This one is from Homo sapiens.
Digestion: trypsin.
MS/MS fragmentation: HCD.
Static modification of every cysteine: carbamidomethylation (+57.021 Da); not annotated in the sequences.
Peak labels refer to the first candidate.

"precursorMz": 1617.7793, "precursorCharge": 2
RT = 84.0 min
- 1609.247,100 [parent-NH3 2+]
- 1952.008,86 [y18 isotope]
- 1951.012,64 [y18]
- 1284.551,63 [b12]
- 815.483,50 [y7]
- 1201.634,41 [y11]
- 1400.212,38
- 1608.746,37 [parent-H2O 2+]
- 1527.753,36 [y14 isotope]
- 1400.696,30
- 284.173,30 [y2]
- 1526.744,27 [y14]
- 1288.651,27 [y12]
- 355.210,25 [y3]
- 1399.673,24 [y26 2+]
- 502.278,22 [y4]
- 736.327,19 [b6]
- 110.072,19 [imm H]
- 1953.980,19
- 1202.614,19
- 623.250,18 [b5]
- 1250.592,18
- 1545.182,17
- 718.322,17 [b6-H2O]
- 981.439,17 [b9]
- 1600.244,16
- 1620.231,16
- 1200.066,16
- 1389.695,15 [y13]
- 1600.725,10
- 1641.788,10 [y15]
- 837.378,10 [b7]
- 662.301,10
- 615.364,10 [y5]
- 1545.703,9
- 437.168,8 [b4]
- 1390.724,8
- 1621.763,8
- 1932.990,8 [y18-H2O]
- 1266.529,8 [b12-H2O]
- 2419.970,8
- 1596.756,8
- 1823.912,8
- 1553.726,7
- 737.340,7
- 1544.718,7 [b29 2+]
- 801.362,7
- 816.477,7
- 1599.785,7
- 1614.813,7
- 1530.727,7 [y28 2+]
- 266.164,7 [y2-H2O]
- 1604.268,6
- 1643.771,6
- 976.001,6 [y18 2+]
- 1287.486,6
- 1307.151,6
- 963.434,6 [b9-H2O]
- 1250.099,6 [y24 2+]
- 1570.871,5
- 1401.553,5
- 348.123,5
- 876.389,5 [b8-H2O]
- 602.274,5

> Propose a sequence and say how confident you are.
SSFDWLTGSSTDPLVDHTSPSSDSLLFAHK (almost certain, 99%)

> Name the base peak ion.
The identity of the m/z 1609.247 peak is parent-NH3 2+: the whole peptide after loss of ammonia.